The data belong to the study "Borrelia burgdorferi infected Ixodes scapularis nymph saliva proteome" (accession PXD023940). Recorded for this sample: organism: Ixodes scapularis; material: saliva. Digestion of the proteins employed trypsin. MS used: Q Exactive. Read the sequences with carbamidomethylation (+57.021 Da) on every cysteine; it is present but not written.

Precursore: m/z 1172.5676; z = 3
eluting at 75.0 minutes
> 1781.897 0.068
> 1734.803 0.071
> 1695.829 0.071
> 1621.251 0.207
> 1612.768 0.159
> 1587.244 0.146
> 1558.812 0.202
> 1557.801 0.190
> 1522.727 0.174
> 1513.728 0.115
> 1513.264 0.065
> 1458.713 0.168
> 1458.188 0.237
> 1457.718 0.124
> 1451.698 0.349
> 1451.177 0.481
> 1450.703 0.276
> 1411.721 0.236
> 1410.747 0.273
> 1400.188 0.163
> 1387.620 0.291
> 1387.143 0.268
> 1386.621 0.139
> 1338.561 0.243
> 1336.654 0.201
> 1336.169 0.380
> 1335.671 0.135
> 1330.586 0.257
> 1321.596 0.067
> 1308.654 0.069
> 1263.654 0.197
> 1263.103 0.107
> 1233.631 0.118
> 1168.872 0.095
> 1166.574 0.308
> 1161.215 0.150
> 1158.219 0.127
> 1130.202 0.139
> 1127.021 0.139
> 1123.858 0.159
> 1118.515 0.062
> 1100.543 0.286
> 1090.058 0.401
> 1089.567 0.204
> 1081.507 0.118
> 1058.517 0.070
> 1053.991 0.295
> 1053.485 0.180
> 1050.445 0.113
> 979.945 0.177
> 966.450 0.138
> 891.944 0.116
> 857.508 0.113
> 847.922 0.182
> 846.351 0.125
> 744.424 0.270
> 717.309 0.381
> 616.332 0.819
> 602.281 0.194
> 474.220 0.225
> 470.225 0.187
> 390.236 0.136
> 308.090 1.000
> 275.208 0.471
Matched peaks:
m/z 275.208: y(2)+ +KK
m/z 390.236: y(3)+ +D
m/z 616.332: y(5)+ +PE
m/z 744.424: y(6)+ +K
m/z 857.508: y(7)+ +I
m/z 1263.654: y(10)+ +NYE
m/z 1410.747: y(11)+ +F
m/z 1557.801: y(12)+ +F
m/z 847.922: y(13)++ +H
m/z 1781.897: y(14)+ +S
m/z 1089.567: y(18)++
m/z 1233.631: y(20)++ +CK
m/z 1335.671: y(22)++ +GF
m/z 1400.188: y(23)++ +E
m/z 1457.718: y(24)++ +D
m/z 1100.543: y(27)+++ +KEQ
m/z 474.220: b(4)+
m/z 602.281: b(5)+ +Q
m/z 717.309: b(6)+ +D
m/z 846.351: b(7)+ +E
m/z 1050.445: b(9)+ +GF
m/z 1338.561: b(11)+ +CK
m/z 1734.803: b(15)+
m/z 979.945: b(17)++ +SH
m/z 1053.485: b(18)++ +F
m/z 1127.021: b(19)++ +F
m/z 1386.621: b(23)++
m/z 1450.703: b(24)++ +K
m/z 1621.251: b(27)++ +PED
m/z 1118.515: b(19)-NH3++
m/z 1321.596: b(22)-NH3++
m/z 1166.574: prec-H2O+++
m/z 470.225: int. KPED
m/z 1053.991: b(18)++ iso1
m/z 1336.169: y(22)++ iso1
m/z 1558.812: y(12)+ iso1
Peptide call: TDKEQDEGFCKPSIVSHFFNYEIKPEDKK, probability 0.99
PTMs: only the fixed ones
Monoisotopic mass: 3514.6715 Da
Precursor mass error: +2.7 ppm
Bonds covered: 17 of 28
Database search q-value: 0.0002